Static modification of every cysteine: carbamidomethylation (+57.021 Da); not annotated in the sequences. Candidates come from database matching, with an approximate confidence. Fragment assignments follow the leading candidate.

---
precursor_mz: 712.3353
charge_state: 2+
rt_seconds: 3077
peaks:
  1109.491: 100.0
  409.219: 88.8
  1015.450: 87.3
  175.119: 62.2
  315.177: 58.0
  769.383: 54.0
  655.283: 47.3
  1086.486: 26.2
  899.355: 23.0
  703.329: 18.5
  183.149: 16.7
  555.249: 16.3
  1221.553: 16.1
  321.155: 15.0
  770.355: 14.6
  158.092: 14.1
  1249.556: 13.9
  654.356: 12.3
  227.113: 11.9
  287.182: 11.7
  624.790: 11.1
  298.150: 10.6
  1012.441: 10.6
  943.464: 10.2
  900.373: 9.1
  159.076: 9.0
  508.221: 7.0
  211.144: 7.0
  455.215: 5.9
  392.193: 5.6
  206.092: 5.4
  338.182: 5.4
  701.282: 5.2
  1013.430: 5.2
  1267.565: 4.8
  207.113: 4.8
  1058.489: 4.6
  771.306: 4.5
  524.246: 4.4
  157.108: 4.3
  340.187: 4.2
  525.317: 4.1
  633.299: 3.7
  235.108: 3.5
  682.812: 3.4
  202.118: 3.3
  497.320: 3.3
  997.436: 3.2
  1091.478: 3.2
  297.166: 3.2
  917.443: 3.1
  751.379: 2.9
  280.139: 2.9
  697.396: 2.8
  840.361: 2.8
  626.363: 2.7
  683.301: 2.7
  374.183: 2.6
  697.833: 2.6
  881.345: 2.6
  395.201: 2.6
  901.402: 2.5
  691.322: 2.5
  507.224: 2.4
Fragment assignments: 175.119 = y1, 338.182 = y2, 409.219 = y3, 524.246 = y4, 655.283 = y5, 899.355 = y7, 1012.441 = y8, 1109.491 = y9, 555.249 = y9++, 633.299 = y10++, 159.076 = b2, 315.177 = b3, 525.317 = b5, 654.356 = b6, 769.383 = b7, 1015.450 = b9, 1086.486 = b10, 1249.556 = b11, 157.108 = y1-H2O, 158.092 = y1-NH3, 321.155 = y2-NH3, 392.193 = y3-NH3, 507.224 = y4-NH3, 881.345 = y7-H2O, 1091.478 = y9-H2O, 624.790 = y10-NH3++, 297.166 = b3-H2O, 298.150 = b3-NH3, 395.201 = b4-NH3, 751.379 = b7-H2O, 997.436 = b9-H2O, 287.182 = a3, 497.320 = a5, 626.363 = a6, 1058.489 = a10, 1221.553 = a11, 703.329 = p-H2O++, 183.149 = internal-PI-CO, 207.113 = internal-AY-CO, 211.144 = internal-PI, 235.108 = internal-AY, 340.187 = internal-PIE, 455.215 = internal-PIED, 701.282 = internal-PIEDMD
Matches:
1) ASRPIEDMDAYR, 99%
Modified residues: none; Theoretical neutral mass: 1422.6562 Da; Intensity explained: 89%; Cleavages seen: 10 of 11; Source protein: Fused malic enzyme oxidoreductase phosphotransacetylase (maeB1, Q1LIV8); Position in protein: 508-519; Neutral mass: 1422.656 Da

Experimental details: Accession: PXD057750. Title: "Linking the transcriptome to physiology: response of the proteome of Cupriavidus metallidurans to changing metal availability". Taxonomy: Cupriavidus metallidurans CH34. The protease here was trypsin. Acquisition: HCD on Orbitrap Exploris 480.